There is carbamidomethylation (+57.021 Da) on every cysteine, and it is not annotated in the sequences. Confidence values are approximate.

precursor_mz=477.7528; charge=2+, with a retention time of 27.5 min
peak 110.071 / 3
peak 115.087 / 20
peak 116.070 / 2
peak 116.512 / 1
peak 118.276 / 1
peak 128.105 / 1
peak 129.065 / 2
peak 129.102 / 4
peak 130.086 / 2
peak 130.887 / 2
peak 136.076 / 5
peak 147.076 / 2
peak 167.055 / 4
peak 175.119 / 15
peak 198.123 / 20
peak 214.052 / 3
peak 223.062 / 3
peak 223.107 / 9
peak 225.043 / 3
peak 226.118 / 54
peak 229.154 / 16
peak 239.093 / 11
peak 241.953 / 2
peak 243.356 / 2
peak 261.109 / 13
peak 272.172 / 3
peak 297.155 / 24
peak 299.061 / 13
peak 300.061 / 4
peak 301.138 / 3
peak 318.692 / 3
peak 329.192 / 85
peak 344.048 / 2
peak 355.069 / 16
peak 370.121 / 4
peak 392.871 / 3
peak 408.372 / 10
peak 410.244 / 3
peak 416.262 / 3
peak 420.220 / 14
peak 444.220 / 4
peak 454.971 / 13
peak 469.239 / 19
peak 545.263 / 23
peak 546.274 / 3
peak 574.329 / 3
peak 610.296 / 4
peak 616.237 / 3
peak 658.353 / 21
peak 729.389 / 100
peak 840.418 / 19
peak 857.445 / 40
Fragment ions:
175.119 y1 +R
272.172 y2 +P
329.192 y3 +G
444.220 y4 +D
545.263 y5 +T
658.353 y6 +L
729.389 y7 +A
857.445 y8 +Q
226.118 b2 +PQ
297.155 b3 +A
410.244 b4 +L
840.418 y8-NH3
420.220 y8-H2O++
198.123 a2
469.239 precursor-NH3++
Likeliest peptide: PQALTDGPR
Reliability: 0.99
Calculated mass: 953.4930 Da
Error: -2.1 ppm
Backbone bonds with an ion: 8 of 8
Organism: Homo sapiens
Observed mass: 953.491 Da
Order not shown by the fragments: none

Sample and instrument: The sample originates from Homo sapiens. Proteins were subjected to digestion with trypsin. The spectra were recorded with HCD fragmentation.